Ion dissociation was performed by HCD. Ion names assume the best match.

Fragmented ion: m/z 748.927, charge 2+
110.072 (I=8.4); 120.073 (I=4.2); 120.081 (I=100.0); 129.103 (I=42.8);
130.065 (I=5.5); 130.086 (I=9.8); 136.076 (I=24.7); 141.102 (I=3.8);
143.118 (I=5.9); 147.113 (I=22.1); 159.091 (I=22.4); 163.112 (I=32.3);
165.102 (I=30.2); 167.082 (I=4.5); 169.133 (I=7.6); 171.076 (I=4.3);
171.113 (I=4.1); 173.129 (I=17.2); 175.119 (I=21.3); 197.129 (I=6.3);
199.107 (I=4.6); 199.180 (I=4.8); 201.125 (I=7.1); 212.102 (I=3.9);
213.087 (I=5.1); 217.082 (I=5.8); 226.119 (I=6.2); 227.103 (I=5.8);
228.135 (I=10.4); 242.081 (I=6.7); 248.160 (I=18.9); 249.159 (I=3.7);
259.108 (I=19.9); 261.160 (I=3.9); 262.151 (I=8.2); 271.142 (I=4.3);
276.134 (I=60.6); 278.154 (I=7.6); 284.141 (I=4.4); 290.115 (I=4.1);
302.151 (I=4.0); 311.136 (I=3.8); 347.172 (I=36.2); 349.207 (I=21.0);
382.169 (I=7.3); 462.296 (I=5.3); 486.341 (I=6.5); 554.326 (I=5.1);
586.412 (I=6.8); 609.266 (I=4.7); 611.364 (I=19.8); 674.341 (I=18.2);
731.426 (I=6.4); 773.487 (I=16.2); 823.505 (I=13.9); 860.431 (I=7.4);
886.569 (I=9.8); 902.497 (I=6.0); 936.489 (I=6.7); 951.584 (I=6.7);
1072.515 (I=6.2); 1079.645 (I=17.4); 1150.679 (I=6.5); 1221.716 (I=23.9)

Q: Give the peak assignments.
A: 120.081 [imm(F)], 129.103 [y1-H2O], 130.086 [y1-NH3], 136.076 [imm(Y)], 147.113 [y1], 248.160 [y2], 259.108 [b2-NH3], 271.142 [internal-QAA], 276.134 [b2], 347.172 [b3], 349.207 [y3], 462.296 [y4], 611.364 [y12++], 823.505 [y7], 936.489 [b9], 951.584 [y8], 1079.645 [y10], 1150.679 [y11], 1221.716 [y12]

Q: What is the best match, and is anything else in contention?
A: FQAAGAKYVVLTTK (99%)

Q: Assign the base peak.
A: The identity of the m/z 120.081 peak is imm(F): the immonium ion of phenylalanine.